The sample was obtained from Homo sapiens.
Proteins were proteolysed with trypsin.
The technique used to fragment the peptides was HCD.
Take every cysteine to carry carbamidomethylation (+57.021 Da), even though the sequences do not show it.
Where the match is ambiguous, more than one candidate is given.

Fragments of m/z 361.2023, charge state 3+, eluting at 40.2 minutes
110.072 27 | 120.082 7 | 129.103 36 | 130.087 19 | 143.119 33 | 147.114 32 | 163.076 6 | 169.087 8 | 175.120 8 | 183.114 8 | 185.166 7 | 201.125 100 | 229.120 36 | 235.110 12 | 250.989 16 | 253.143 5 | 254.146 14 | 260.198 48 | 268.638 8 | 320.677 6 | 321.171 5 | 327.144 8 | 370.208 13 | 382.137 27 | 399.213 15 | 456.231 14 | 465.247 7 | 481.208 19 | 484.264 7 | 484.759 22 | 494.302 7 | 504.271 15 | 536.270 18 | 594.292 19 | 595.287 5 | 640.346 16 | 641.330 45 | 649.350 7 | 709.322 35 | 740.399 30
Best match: LDIVHEN[Deamidated]LK (prob. 99%)
Formula: C48H80N12O16; Monoisotopic mass: 1080.5815 Da; Mass error: +3.3 ppm; Share of listed intensity explained: 61%; Bonds covered: 7 of 8; Source protein: Cyclin-dependent kinase 17 (CDK17, Q00537); Taxon: Homo sapiens; Observed mass: 1080.585 Da
Peak annotations: 110.07 immonium H; 129.10 y(1)-H2O+; 130.09 y(1)-NH3+; 147.11 y(1)+; 201.13 a(2)+; 229.12 b(2)+; 260.20 y(2)+; 321.17 y(5)++; 382.14 int HEN[Deamidated]; 465.25 int DIVH; 481.21 int VHEN[Deamidated]; 484.76 y(8)++; 504.27 y(4)+; 641.33 y(5)+; 740.40 y(6)+